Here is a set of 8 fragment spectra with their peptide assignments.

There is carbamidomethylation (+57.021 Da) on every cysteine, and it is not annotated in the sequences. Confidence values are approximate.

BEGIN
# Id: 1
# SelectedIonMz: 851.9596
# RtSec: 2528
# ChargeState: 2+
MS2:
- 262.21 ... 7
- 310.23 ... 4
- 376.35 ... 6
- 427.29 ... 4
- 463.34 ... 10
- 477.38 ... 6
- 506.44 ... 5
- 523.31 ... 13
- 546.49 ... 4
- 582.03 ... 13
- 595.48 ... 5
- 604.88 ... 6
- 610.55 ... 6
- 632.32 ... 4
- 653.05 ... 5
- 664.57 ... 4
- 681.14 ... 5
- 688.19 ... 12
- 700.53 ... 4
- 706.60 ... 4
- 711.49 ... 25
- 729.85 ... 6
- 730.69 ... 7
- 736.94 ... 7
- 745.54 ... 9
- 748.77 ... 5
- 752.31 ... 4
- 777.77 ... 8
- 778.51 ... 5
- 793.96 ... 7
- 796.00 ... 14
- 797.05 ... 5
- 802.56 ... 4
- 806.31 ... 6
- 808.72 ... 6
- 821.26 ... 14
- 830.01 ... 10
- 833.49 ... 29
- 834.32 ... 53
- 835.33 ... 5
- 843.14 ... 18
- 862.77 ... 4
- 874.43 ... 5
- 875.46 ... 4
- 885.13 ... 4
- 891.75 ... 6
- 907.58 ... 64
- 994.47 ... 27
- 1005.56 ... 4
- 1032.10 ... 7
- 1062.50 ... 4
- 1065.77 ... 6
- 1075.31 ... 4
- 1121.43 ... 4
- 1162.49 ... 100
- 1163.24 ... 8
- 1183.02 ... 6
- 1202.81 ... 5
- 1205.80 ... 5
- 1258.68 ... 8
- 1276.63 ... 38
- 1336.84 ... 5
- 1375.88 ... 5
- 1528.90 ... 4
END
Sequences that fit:
* LLTVNPASPVTFSNSR | secure
Interpreted peaks: 1162.49 y11+, 907.58 y8+, 1276.63 y12+, 994.47 y9+, 711.49 y6+, 843.14 p-H2O++, 523.31 b5-H2O+, 582.03 y11++, 688.19 y13++, 463.34 y4+, 1258.68 y12-H2O+, 262.21 y2+, 376.35 y3+, 1375.88 y13+, 778.51 b8-H2O+, 1528.90 b15+, 427.29 b4+, 310.23 b3-H2O+

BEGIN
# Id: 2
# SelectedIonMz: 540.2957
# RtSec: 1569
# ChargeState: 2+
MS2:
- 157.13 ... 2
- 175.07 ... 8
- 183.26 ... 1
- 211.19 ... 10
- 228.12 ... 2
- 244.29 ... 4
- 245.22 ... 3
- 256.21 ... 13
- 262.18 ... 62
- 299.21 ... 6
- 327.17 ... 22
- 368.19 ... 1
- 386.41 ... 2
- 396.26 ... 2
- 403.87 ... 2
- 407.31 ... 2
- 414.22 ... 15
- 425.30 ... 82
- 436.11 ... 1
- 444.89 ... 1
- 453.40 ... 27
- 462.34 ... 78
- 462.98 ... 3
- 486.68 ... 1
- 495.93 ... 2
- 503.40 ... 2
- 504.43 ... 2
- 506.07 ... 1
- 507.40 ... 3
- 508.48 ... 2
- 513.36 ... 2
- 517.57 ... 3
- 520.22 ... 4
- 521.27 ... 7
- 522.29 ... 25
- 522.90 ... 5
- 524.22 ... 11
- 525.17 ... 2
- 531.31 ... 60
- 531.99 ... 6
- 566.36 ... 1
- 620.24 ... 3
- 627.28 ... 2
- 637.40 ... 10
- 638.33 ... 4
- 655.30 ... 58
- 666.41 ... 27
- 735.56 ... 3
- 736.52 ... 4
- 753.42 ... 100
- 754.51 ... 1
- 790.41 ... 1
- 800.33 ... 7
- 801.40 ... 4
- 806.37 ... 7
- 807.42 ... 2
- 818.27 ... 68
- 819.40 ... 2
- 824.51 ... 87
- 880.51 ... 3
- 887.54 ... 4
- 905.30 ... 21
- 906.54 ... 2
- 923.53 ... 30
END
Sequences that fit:
* GVVASQLYSR | secure
Interpreted peaks: 753.42 y6+, 824.51 y7+, 425.30 y3+, 462.34 y8++, 818.27 b8+, 262.18 y2+, 531.31 p-H2O++, 655.30 b7+, 923.53 y8+, 666.41 y5+, 453.40 y8-H2O++, 327.17 b4+, 905.30 b9+, 414.22 b5+, 256.21 b3+, 524.22 b6-H2O+, 637.40 b7-H2O+, 175.07 y1+, 800.33 b8-H2O+, 521.27 y4-NH3+, 806.37 y7-H2O+, 299.21 a4+, 887.54 b9-H2O+, 736.52 y6-NH3+, 520.22 y4-H2O+, 244.29 y2-H2O+, 228.12 a3+, 396.26 b5-H2O+, 525.17 b6-H2O+ M+1, 819.40 b8+ M+1, 754.51 y6+ M+1

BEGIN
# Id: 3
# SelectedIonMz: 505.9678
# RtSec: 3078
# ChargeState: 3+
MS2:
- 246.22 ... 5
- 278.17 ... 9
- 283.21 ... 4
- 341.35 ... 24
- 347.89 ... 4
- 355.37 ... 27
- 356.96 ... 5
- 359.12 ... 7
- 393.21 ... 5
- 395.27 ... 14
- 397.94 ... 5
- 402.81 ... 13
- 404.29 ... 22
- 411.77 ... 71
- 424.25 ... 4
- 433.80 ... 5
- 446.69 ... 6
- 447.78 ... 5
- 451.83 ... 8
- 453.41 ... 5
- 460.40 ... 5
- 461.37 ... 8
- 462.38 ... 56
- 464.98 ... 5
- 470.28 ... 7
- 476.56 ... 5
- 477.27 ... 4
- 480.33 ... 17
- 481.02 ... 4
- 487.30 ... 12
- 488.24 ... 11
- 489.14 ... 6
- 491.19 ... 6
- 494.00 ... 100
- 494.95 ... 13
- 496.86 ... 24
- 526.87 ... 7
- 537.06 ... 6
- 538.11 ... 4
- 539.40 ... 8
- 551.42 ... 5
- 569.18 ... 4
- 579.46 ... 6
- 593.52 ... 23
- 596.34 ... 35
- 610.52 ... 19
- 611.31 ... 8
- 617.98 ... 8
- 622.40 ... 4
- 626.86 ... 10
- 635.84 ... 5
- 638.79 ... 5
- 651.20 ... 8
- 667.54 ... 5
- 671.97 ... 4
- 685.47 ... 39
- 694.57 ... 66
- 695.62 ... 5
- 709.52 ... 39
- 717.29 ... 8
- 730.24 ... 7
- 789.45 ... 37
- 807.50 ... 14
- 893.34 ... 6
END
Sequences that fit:
* ARPVDGLLTFSIVK | secure
Interpreted peaks: 411.77 b8++, 694.57 y6+, 462.38 b9++, 685.47 b13++, 709.52 b7+, 596.34 b6+ or y11++, 355.37 b7++, 341.35 y3-H2O+, 593.52 y5+, 404.29 y7++, 807.50 y7+, 402.81 b8-H2O++, 626.86 b12-H2O++, 539.40 b5+, 246.22 y2+, 695.62 y6+ M+1, 424.25 b4+

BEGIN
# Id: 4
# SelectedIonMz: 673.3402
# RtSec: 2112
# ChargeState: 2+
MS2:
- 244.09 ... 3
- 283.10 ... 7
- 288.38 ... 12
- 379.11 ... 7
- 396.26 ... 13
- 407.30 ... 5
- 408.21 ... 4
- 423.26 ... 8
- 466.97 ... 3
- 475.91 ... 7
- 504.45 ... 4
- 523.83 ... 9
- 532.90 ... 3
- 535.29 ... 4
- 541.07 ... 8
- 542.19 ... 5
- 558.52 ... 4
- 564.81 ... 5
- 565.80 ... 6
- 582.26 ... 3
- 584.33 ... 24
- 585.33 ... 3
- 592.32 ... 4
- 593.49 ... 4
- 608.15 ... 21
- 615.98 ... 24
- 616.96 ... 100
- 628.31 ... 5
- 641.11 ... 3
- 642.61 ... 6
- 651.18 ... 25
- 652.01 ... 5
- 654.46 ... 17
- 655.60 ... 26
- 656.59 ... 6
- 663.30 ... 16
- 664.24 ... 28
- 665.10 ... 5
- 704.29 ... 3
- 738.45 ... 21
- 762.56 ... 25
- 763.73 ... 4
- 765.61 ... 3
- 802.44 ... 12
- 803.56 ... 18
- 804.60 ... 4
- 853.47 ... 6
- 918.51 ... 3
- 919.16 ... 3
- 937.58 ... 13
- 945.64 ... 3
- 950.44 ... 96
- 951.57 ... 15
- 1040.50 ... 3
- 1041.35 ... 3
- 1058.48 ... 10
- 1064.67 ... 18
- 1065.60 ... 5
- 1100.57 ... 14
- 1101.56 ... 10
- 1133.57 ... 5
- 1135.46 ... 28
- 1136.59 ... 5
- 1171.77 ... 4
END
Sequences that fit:
* IPANPDSFSELR | secure
Interpreted peaks: 616.96 y11++, 950.44 y8+, 1135.46 y10+, 664.24 p-H2O++, 651.18 y5+, 738.45 y6+, 1064.67 y9+, 951.57 y8+ M+1, 396.26 b4+, 288.38 y2+, 1058.48 b10+, 523.83 y9-H2O++, 379.11 b4-NH3+, 853.47 y7+, 1065.60 y9+ M+1, 1136.59 y10+ M+1, 652.01 y5+ M+1, 504.45 y4+, 532.90 y9++, 1041.35 b10-NH3+, 1040.50 b10-H2O+

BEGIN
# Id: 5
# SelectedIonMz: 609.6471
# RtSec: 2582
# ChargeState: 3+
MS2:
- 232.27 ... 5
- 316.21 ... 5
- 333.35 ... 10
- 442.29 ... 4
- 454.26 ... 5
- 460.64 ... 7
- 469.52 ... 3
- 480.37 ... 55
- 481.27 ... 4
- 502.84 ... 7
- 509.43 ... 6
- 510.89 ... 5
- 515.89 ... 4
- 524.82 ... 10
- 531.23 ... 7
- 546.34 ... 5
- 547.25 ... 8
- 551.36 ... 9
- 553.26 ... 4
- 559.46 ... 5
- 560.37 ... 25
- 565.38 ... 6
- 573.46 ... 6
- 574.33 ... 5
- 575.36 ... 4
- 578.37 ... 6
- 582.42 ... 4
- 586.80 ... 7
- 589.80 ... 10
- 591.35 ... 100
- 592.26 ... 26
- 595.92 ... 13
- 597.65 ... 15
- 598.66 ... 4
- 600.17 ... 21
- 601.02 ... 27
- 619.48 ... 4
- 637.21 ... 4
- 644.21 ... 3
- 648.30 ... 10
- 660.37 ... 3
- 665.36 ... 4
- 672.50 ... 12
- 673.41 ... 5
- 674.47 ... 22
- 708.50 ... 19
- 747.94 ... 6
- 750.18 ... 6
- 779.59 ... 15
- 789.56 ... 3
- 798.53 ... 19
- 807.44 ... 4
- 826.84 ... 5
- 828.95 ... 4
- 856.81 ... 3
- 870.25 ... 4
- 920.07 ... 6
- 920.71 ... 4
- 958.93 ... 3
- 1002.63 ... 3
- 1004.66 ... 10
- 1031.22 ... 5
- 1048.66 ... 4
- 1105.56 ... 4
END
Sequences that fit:
* GIKDETYLQAVEFTGR | secure
Interpreted peaks: 480.37 y4+, 601.02 b11-H2O++, 560.37 b10++, 674.47 b12++, 708.50 y6+, 798.53 b14++, 779.59 y7+, 333.35 y3+, 524.82 b9++, 551.36 b10-H2O++, 747.94 b13++, 232.27 y2+, 510.89 y9++, 481.27 y4+ M+1, 807.44 b7+, 1048.66 b9+, 920.71 b8+

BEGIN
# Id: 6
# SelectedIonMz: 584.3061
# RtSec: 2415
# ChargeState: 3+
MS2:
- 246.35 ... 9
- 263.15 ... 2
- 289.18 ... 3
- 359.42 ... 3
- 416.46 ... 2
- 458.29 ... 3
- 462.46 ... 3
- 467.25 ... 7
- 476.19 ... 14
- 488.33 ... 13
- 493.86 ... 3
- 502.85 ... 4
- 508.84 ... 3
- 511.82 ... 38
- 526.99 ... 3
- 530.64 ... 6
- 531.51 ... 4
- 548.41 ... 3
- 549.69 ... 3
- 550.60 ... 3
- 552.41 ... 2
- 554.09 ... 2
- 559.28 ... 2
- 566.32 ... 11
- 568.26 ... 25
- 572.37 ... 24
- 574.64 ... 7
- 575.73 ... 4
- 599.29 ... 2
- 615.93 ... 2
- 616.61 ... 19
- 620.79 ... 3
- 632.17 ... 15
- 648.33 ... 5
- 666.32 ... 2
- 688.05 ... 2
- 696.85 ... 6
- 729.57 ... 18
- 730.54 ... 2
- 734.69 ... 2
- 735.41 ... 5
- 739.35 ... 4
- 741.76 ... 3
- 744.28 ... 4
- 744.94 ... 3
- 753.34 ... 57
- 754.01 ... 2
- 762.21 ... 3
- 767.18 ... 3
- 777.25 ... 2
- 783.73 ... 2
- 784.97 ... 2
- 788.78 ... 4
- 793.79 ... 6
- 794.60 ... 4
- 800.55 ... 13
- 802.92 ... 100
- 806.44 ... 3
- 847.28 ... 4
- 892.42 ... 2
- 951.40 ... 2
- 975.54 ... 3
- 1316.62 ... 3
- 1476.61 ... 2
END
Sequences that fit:
* CKPYVSSEALQELVK | secure
Interpreted peaks: 802.92 b14++, 753.34 b13++, 511.82 b9++, 568.26 b10++, 616.61 y5+, 729.57 y6+, 632.17 b11++, 476.19 b8++, 800.55 y7+, 488.33 y4+, 246.35 y2+, 696.85 b12++, 648.33 b5+, 735.41 b6+, 508.84 y9++, 289.18 b2+, 359.42 y3+, 730.54 y6+ M+1, 951.40 b8+

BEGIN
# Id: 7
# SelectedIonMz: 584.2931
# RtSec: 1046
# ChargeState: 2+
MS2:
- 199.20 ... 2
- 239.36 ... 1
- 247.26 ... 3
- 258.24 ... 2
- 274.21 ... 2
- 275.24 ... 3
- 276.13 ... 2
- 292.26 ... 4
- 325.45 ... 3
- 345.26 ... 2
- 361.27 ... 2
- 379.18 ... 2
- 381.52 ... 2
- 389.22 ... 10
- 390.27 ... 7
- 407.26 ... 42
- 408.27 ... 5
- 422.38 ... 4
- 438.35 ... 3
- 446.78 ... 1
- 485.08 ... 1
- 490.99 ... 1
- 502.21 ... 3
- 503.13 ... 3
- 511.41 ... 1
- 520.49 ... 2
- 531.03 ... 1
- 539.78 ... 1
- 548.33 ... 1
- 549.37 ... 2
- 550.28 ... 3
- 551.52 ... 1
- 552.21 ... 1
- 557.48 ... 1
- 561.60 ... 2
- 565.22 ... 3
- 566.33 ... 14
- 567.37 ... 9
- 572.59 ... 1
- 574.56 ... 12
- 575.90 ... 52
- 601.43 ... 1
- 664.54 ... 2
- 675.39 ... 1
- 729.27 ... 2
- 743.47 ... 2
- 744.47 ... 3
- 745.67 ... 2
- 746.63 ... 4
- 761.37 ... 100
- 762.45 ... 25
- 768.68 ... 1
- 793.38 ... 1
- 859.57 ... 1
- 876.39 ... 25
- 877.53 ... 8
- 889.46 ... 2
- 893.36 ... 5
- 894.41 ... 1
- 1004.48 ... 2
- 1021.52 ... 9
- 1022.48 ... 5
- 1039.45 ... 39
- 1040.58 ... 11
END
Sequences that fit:
* KYDPNGAFQK | secure
Interpreted peaks: 761.37 y7+, 407.26 b3+, 1039.45 y9+, 762.45 y7+ M+1, 876.39 y8+, 1040.58 y9+ M+1, 389.22 b3-H2O+, 1021.52 b9+, 877.53 y8+ M+1, 893.36 b8+, 408.27 b3+ M+1, 292.26 b2+, 422.38 y3+, 550.28 y5+, 744.47 y7-NH3+, 520.49 y9++, 729.27 b7-NH3+, 379.18 a3+, 894.41 b8+ M+1

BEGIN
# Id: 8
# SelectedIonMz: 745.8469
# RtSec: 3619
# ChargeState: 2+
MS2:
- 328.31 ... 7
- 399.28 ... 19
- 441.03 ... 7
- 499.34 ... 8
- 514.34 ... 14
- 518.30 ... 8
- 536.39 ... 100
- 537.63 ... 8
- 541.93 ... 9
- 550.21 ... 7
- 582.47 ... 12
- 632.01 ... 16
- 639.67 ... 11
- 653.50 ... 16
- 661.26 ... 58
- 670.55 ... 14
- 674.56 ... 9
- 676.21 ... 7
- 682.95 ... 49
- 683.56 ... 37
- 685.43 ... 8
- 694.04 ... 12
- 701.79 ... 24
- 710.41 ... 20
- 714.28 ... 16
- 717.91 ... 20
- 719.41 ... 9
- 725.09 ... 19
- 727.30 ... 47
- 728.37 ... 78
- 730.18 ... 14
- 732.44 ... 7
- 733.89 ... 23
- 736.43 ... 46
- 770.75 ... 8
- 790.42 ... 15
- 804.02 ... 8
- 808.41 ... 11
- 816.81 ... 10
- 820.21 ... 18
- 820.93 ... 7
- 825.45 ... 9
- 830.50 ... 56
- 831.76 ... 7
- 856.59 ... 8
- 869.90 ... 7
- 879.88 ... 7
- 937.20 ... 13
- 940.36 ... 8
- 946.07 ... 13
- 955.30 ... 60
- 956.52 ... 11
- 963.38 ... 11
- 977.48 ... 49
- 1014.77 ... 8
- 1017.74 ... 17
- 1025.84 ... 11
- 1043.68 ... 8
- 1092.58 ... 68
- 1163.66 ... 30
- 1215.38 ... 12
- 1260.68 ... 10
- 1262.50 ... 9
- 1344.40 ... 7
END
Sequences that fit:
* LDVADFFM[Oxidation]PYEK | secure
Interpreted peaks: 536.39 y4+, 1092.58 y8+, 955.30 b8+, 661.26 b6+, 830.50 y6+, 977.48 y7+, 736.43 p-H2O++, 683.56 y5+, 1163.66 y9+, 399.28 b4+, 632.01 y10++, 790.42 b7-H2O+, 514.34 b5+, 582.47 y9++, 808.41 b7+, 1262.50 y10+, 518.30 y4-H2O+, 328.31 b3+

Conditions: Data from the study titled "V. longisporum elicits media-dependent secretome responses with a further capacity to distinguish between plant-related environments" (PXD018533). The analysed material came from Verticillium longisporum. The sample: strain: Vl43; material: culture supernatant (exoproteome); medium: simulated xylem medium; time: 4 days in test medium after 4 days pre-culture. Protease for the digest: trypsin. Setup: LTQ Orbitrap Velos, CID. Fragment m/z values are accurate only to about 0.5.